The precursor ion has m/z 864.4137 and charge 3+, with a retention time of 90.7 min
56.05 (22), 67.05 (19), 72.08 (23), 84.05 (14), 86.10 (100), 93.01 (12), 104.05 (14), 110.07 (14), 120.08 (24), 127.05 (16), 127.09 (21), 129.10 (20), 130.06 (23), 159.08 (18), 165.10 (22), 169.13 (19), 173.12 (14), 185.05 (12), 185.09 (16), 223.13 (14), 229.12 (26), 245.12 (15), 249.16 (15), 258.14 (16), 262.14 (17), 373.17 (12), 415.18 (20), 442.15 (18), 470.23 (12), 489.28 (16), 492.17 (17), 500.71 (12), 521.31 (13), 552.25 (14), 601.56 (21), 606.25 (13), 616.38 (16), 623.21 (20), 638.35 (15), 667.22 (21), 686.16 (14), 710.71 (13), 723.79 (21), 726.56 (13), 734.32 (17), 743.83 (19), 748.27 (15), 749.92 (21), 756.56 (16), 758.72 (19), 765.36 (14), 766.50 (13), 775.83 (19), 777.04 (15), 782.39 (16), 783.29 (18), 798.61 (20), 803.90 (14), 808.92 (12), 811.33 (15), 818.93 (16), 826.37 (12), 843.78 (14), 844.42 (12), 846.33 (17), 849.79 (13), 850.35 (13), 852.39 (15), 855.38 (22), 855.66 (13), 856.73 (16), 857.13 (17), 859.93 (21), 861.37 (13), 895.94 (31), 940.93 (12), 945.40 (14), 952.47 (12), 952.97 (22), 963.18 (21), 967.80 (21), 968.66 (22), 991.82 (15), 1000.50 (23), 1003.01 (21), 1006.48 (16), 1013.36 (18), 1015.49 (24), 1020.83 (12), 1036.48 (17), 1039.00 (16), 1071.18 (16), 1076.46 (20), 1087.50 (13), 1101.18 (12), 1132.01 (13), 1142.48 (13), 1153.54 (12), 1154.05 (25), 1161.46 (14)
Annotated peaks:
86.10  immonium L/I
110.07  immonium H
120.08  immonium F
245.12  y2-NH3
258.14  a3
895.94  y16²⁺
952.47  y17²⁺
952.97  y17²⁺ M+1
1003.01  y18²⁺
1015.49  y9
1087.50  y20-NH3²⁺
1153.54  y21²⁺
1154.05  y21²⁺ M+1
Leading candidate: DGIDDATLALFK(carb)GESHDLATSESR [25%]; or another sequence or form [75%]

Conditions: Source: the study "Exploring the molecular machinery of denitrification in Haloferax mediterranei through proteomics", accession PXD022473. Origin (species): Haloferax mediterranei ATCC 33500. Digested with trypsin. Fragment ions were generated by CID.